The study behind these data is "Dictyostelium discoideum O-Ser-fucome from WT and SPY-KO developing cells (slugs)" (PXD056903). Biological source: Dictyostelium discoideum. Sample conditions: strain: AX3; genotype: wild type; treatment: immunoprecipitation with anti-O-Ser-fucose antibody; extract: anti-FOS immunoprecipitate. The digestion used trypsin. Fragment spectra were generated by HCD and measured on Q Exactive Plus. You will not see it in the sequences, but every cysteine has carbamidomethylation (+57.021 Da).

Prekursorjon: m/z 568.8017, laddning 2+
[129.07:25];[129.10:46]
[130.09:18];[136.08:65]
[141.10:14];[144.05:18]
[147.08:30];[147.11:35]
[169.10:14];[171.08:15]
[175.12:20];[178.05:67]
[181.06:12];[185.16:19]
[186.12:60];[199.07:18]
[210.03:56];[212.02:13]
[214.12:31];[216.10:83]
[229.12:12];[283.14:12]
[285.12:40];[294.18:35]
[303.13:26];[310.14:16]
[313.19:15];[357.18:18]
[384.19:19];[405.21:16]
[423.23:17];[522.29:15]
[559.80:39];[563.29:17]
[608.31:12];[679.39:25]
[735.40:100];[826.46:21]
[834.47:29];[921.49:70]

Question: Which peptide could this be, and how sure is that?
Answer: TNSVGGVVEFK (very high)

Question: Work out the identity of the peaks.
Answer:
147.11: y(1)
294.18: y(2)
423.23: y(3)
522.29: y(4)
735.40: y(7)
834.47: y(8)
216.10: b(2)
303.13: b(3)
129.10: y(1)-18
130.09: y(1)-17
405.21: y(3)-18
199.07: b(2)-17
285.12: b(3)-18
384.19: b(4)-18
559.80: p-18^2
214.12: internal VGG
229.12: internal VE
313.19: internal VGGV

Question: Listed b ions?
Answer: b2 and b3.